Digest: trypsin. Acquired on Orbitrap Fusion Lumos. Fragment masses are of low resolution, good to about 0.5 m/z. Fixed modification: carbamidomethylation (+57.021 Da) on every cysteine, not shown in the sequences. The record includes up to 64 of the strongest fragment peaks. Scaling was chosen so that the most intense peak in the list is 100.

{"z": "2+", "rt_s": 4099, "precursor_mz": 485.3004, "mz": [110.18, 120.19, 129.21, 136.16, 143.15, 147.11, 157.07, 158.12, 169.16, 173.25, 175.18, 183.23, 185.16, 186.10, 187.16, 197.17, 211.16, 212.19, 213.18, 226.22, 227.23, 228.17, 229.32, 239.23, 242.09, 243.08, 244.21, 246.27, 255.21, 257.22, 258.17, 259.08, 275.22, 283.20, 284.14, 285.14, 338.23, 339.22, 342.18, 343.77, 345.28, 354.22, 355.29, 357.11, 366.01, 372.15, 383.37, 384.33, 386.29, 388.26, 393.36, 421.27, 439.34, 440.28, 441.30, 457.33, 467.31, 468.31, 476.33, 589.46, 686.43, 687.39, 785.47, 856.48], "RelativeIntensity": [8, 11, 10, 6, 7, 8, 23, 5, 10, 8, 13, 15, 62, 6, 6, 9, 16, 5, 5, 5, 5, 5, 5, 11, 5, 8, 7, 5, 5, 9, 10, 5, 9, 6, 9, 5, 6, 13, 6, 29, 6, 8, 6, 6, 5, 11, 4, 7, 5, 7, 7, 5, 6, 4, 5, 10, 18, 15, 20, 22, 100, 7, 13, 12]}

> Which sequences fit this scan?
IAVPLMVAR
Est. probability: 99%

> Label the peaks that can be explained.
157.07	a2 or y1-H2O
175.18	y1
185.16	b2
246.27	y2
284.14	b3
343.77	y6^2
345.28	y3
393.36	y7^2
589.46	y5
686.43	y6
687.39	y6 M+1
785.47	y7
856.48	y8

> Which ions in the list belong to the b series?
b2 and b3.